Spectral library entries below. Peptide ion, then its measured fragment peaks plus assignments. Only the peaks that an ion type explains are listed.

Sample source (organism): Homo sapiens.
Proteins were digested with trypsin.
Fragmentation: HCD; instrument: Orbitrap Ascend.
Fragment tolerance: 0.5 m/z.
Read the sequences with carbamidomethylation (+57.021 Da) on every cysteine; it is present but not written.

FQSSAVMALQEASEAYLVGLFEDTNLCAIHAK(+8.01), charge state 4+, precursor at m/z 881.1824
226.11, 14 (y2)
276.13, 39 (b2)
345.18, 20 (b3-H2O or y3-H2O)
363.17, 49 (y3 or b3)
433.19, 18 (b4-NH3)
476.28, 35 (y4)
477.20, 13 (y4 13C)
504.20, 14 (b5-NH3)
521.26, 14 (b5)
529.30, 18 (y5-H2O)
547.27, 36 (y5)
548.30, 14 (y5 13C)
592.29, 18 (a6)
602.38, 23 (b6-H2O)
620.36, 42 (b6)
640.27, 15 (y11^2)
658.31, 14 (y17^3)
707.42, 33 (y6)
733.39, 16 (b7-H2O)
751.42, 26 (b7)
770.43, 17 (y13^2)
798.80, 34 (y14^2)
804.45, 22 (b8-H2O)
820.52, 17 (y7)
822.38, 63 (b8)
823.34, 15 (b8 13C)
848.58, 35 (b16-H2O^2 or y15^2)
917.51, 31 (y8-NH3 or b9-H2O)
934.54, 21 (y8)
935.52, 21 (b9)
986.56, 24 (y17^2)
1021.98, 22 (y18^2)
1035.60, 25 (y9)
1086.59, 13 (y19^2)
1130.19, 23 (y20^2)
1150.56, 41 (y10)
1165.52, 14 (y21^2)
1279.59, 52 (y11)
1280.54, 16 (y11 13C)
1426.62, 67 (y12)
1427.60, 26 (y12 13C)
1539.70, 17 (y13)
1596.76, 100 (y14)
1597.75, 37 (y14 13C)
1695.79, 35 (y15)
1808.90, 16 (y16)
Certainty: confident, 99%